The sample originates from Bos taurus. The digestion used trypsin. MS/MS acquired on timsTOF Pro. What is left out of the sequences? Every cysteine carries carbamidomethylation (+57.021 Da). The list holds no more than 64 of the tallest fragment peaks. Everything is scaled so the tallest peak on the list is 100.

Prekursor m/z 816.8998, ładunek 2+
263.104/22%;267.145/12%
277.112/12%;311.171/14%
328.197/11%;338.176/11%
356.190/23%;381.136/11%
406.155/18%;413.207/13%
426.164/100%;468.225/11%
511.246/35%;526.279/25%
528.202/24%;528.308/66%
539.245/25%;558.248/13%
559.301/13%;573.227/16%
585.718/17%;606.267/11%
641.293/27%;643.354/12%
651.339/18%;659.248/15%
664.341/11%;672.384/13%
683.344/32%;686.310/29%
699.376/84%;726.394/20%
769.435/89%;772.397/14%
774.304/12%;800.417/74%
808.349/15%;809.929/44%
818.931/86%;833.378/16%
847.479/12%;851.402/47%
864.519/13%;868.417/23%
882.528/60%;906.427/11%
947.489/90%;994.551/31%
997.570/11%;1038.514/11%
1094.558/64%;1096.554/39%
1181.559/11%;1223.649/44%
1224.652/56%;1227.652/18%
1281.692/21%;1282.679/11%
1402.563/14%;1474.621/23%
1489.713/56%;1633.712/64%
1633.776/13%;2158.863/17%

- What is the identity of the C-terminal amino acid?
  The residue is lysine (K).

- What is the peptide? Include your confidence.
  FDYIFFTGNPQVGK, probability 99%

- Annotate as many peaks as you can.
  y5: 528.308
y7: 699.376
y8: 800.417
y9: 947.489
y10: 1094.558
b2: 263.104
b3: 426.164
b4: 539.245
b5: 686.310
b6: 833.378